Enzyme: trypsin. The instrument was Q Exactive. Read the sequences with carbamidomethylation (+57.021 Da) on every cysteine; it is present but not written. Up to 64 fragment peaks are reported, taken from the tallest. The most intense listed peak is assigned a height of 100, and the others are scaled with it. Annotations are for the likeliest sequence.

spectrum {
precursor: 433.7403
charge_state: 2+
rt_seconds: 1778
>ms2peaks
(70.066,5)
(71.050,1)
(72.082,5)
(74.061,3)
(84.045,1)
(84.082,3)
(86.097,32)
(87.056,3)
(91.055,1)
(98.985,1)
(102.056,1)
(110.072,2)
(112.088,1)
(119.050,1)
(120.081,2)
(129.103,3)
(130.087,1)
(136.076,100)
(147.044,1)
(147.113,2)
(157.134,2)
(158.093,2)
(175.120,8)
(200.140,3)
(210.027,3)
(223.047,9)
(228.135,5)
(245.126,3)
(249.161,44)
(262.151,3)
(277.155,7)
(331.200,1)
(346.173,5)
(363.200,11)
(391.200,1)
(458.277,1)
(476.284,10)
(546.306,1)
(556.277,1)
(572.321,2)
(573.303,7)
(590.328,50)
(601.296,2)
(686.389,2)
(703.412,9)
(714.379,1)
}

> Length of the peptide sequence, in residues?
It has 7 residues.

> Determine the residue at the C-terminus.
R = arginine.

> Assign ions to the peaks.
175.120 = y1 | 262.151 = y2 | 363.200 = y3 | 476.284 = y4 | 590.328 = y5 | 703.412 = y6 | 277.155 = b2 | 391.200 = b3 | 158.093 = y1-NH3 | 245.126 = y2-NH3 | 346.173 = y3-NH3 | 458.277 = y4-H2O | 572.321 = y5-H2O | 573.303 = y5-NH3 | 686.389 = y6-NH3 | 249.161 = a2 | 200.140 = int(LN-CO) | 228.135 = int(LN) | 74.061 = imm T | 86.097 = imm L/I | 87.056 = imm N | 112.088 = imm R-NH3 | 136.076 = imm Y

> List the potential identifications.
YLNLTSR
Confidence in the match: almost certain
Runners-up: n/a

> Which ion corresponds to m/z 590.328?
You are looking at y5 at m/z 590.328, which corresponds to the last 5 residues (NLTSR), charge 1+.